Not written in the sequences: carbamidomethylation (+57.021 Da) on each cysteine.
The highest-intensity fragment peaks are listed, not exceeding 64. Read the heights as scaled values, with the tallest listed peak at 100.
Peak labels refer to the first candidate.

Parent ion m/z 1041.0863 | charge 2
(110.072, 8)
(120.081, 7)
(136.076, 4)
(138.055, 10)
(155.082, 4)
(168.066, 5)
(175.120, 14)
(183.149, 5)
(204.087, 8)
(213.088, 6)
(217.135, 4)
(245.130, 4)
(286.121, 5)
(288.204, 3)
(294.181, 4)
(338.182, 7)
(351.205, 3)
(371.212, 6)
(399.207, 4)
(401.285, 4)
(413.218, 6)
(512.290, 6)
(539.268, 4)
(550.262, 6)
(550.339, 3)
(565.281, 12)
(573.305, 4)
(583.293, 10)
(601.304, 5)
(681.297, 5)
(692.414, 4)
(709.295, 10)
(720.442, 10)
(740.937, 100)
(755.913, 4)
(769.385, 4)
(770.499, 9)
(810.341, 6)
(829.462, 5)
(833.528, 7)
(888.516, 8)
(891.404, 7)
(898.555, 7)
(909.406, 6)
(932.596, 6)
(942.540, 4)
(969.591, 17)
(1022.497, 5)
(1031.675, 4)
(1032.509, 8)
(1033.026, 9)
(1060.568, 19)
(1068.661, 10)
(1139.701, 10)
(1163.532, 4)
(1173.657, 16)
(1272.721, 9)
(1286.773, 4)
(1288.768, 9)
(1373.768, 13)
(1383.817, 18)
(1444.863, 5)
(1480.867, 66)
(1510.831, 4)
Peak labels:
120.081	Imm-F
155.082	int. GP
175.120	y(1)+
217.135	int. PF-CO
245.130	int. PF
288.204	y(2)+
399.207	int. MGPL
401.285	y(3)+
413.218	int. PPFA
512.290	int. PPFAV
583.293	b(6)-H2O+
601.304	b(6)+
692.414	y(13)++
740.937	y(14)++
770.499	y(7)+
898.555	y(8)+
969.591	y(9)+
1068.661	y(10)+
1139.701	y(11)+
1286.773	y(12)+
1383.817	y(13)+
1480.867	y(14)+
Proposed peptide: TTMGPLPPFAVAQGAQLLIR - 0.99
Mods: none; Calculated monoisotopic mass: 2080.1503 Da; Bond coverage: 11 of 19; Source protein: Poliovirus receptor (PVR, P15151); Residues: 281-300; Organism: Homo sapiens; Neutral mass: 2080.158 Da

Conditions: Sampled organism(s): Homo sapiens. Precursor fragmentation: HCD.